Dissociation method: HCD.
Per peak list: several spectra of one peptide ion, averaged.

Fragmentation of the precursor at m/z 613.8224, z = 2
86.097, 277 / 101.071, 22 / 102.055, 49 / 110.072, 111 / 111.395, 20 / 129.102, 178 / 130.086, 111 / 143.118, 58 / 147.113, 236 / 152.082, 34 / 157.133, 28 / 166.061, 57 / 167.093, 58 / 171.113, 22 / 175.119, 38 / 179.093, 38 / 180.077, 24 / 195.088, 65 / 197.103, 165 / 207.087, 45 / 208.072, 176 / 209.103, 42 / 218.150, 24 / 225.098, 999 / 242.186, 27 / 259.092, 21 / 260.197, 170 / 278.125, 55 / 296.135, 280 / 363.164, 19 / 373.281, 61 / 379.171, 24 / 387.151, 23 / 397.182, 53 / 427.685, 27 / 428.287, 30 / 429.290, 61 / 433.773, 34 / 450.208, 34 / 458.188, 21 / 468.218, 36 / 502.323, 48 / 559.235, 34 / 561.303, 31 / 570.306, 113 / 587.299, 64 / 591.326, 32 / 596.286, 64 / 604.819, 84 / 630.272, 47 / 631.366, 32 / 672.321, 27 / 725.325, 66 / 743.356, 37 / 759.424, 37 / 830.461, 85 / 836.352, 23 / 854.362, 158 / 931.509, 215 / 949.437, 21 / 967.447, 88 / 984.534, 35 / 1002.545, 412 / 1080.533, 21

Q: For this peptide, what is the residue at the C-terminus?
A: Lysine, symbol K.

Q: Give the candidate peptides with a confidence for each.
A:
  SHATAQEEILK: very strong, 99%

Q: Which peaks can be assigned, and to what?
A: 86.097 is Imm-L/I; 101.071 is Imm-Q; 102.055 is Imm-E; 110.072 is Imm-H; 129.102 is y(1)-H2O; 130.086 is y(1)-NH3; 147.113 is y(1); 197.103 is a(2); 207.087 is b(2)-H2O; 209.103 is internal-HA; 225.098 is b(2); 242.186 is y(2)-H2O; 259.092 is internal-EE; 260.197 is y(2); 278.125 is b(3)-H2O; 296.135 is b(3); 363.164 is b(7) 2+; 373.281 is y(3); 379.171 is b(4)-H2O; 387.151 is internal-QEE; 397.182 is b(4); 427.685 is b(8) 2+; 450.208 is b(5)-H2O; 458.188 is internal-AQEE; 468.218 is b(5); 502.323 is y(4); 561.303 is y(10)-H2O 2+; 570.306 is y(10) 2+; 604.819 is prec-H2O 2+; 631.366 is y(5); 725.325 is b(7); 759.424 is y(6); 830.461 is y(7); 836.352 is b(8)-H2O; 854.362 is b(8); 931.509 is y(8); 949.437 is b(9)-H2O; 967.447 is b(9); 984.534 is y(9)-H2O; 1002.545 is y(9); 1080.533 is b(10)

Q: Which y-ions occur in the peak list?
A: y1, y2, y3, y4, y5, y6, y7, y8, y9 and y10.

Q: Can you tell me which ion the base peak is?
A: Ion b(2) is the peak at m/z 225.098: the first 2 residues (SH), charge 1+.

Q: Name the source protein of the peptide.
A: RNA polymerase sigma factor RpoD (rpoD, P00579), residues 241 to 251.